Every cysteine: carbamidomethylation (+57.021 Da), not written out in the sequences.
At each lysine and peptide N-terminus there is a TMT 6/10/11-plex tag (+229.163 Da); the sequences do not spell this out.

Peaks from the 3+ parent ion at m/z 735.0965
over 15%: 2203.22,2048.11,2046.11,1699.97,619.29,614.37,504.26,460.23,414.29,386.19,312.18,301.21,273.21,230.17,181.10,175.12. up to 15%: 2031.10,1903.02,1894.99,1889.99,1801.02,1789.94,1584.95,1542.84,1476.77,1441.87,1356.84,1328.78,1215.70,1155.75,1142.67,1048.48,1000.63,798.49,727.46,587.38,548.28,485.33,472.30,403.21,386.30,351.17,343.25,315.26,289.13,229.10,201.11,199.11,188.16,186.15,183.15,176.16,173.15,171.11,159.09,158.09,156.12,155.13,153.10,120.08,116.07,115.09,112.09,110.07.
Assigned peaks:
- y1 +R, 175.12
- y4 +PFE, 548.28
- b1 +L, 343.25
- b2 +E, 472.30
- b6, 1215.70
- b7 +L, 1328.78
- b8 +I, 1441.87
- y1-NH3, 158.09
- y11-H2O, 1584.95
- a1, 315.26
- imm. R-NH3, 112.09
- imm. F, 120.08
- whole tag, 230.17
Putative IDs:
* LEEEQKLILTPFER - firm, 99%
Modified residues: only the fixed ones; Formula: C95[13C]8H169N21[15N]2O29; Monoisotopic mass: 2202.2666 Da; Precursor mass error: +0.5 ppm; Explained intensity: 28%; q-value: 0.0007; From protein: Large subunit GTPase 1 homolog (LSG1, Q9H089); Position in protein: 146-159; Species: Homo sapiens; Observed mass: 2202.268 Da; Residues whose order the peaks leave open: E3-K6, L9-T10, P11-E13

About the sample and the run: organism=Homo sapiens. Sample details: strain: iPSC line with NKX2-1 GFP and SFTPC tdTomato reporters; material: iPSC-derived alveolar epithelial type 2 cells; genotype: doxycycline-inducible KRAS G12D in AAVS1; extract: whole proteome; tmt mix: doxycycline vs vehicle. enzyme=trypsin. Recorded on Q Exactive HF-X. These are deconvoluted peaks, so an ion of higher charge, the precursor included, can appear at its 1+ m/z.